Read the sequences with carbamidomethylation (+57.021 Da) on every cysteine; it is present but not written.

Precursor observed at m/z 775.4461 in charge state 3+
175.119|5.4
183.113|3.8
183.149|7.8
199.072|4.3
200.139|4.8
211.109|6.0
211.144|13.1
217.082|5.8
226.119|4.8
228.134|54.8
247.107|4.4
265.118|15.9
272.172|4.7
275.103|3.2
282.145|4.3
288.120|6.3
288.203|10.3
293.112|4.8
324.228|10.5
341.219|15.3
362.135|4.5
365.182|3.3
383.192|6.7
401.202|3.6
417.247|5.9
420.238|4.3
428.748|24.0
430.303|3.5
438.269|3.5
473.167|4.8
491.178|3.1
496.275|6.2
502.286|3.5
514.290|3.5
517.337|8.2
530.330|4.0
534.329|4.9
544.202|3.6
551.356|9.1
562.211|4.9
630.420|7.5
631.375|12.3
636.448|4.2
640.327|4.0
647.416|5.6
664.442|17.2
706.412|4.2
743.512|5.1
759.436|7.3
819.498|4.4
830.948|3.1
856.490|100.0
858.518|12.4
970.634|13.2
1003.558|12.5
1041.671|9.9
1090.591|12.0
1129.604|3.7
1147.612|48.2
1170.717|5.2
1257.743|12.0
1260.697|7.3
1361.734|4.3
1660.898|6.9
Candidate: LNLPLLPTTTIGSFPQTLELR, almost certain, 99%
Modified residues: none; Chemical formula: C107H178N26O31; Backbone bonds with an ion: 17 of 20; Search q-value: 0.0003; Precursor neutral mass: 2323.316 Da; Stretches of unproven order: L1-N2, P7-T9
Peak assignments: 175.119 -> y1 | 183.149 -> int LP-CO | 200.139 -> a2 | 211.109 -> b2-NH3 | 211.144 -> int LP | 226.119 -> int PQ | 228.134 -> b2 | 288.203 -> y2 | 324.228 -> int LPL | 341.219 -> b3 | 401.202 -> int PTTT | 417.247 -> y3 | 420.238 -> y7-NH3^2+ | 428.748 -> y7^2+ | 438.269 -> b4 | 502.286 -> y8^2+ | 514.290 -> int PTTTI | 530.330 -> y4 | 534.329 -> b5-NH3 | 551.356 -> b5 | 631.375 -> y5 | 636.448 -> a6 | 647.416 -> b6-NH3 | 664.442 -> b6 | 759.436 -> y6 | 830.948 -> y15^2+ | 856.490 -> y7 | 1003.558 -> y8 | 1090.591 -> y9 | 1129.604 -> y10-H2O | 1147.612 -> y10 | 1260.697 -> y11 | 1361.734 -> y12 | 1660.898 -> y15

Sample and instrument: The peptides come from proteins digested with trypsin. The data come from Q Exactive HF.